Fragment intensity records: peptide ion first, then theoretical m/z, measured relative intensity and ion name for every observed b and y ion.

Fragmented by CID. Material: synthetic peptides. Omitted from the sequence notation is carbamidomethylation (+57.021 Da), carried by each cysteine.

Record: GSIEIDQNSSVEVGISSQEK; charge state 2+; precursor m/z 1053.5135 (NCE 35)
(500.271 : 2) (b5),
(538.285 : 3) (y10++),
(578.278 : 35) (y5),
(581.801 : 5) (y11++),
(615.298 : 6) (b6),
(682.339 : 2) (y13++),
(691.362 : 8) (y6),
(743.357 : 5) (b7),
(746.368 : 2) (y14++),
(748.384 : 100) (y7),
(847.452 : 24) (y8),
(857.400 : 6) (b8),
(860.423 : 7) (y16++),
(924.945 : 8) (y17++),
(976.495 : 54) (y9),
(1031.464 : 16) (b10),
(1075.563 : 17) (y10),
(1130.532 : 14) (b11),
(1162.595 : 13) (y11),
(1249.627 : 28) (y12),
(1259.575 : 18) (b12),
(1358.643 : 33) (b13),
(1363.670 : 17) (y13),
(1415.665 : 4) (b14),
(1491.729 : 10) (y14),
(1528.749 : 22) (b15),
(1959.914 : 1) (b19)

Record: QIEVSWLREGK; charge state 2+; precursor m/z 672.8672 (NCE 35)
(204.134 : 13) (y2),
(242.150 : 17) (b2),
(333.177 : 6) (y3),
(371.193 : 16) (b3),
(394.724 : 2) (y6++),
(438.240 : 10) (y7++),
(470.261 : 10) (b4),
(489.278 : 44) (y4),
(552.296 : 30) (y9++),
(557.293 : 4) (b5),
(599.814 : 43) (b10++),
(602.362 : 51) (y5),
(608.838 : 13) (y10++),
(743.372 : 6) (b6),
(788.441 : 43) (y6),
(856.456 : 11) (b7),
(875.473 : 100) (y7),
(974.542 : 47) (y8),
(1012.557 : 8) (b8),
(1103.584 : 77) (y9),
(1141.600 : 20) (b9),
(1198.621 : 14) (b10),
(1216.668 : 12) (y10)

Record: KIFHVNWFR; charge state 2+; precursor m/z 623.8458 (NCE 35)
(175.119 : 1) (y1),
(242.186 : 1) (b2),
(313.195 : 1) (b5++),
(322.187 : 8) (y2),
(361.193 : 1) (y5++),
(370.216 : 3) (b6++),
(389.255 : 2) (b3),
(429.722 : 1) (y6++),
(463.256 : 1) (b7++),
(503.256 : 3) (y7++),
(508.267 : 1) (y3),
(526.314 : 1) (b4),
(559.798 : 7) (y8++),
(721.378 : 1) (y5),
(739.425 : 1) (b6),
(858.437 : 6) (y6),
(925.504 : 4) (b7),
(1005.505 : 1) (y7),
(1072.573 : 6) (b8),
(1118.589 : 100) (y8)

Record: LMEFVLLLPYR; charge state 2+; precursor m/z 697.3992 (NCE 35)
(245.132 : 3) (b2),
(331.205 : 1) (y5++),
(338.182 : 2) (y2),
(374.174 : 3) (b3),
(435.235 : 100) (y3),
(437.281 : 1) (y7++),
(510.816 : 1) (y8++),
(521.243 : 5) (b4),
(548.319 : 92) (y4),
(575.337 : 4) (y9++),
(620.311 : 17) (b5),
(661.403 : 32) (y5),
(733.395 : 25) (b6),
(774.487 : 27) (y6),
(846.479 : 77) (b7),
(873.556 : 9) (y7),
(959.563 : 85) (b8),
(1020.624 : 6) (y8),
(1056.616 : 1) (b9),
(1149.667 : 11) (y9),
(1219.680 : 2) (b10),
(1280.707 : 1) (y10)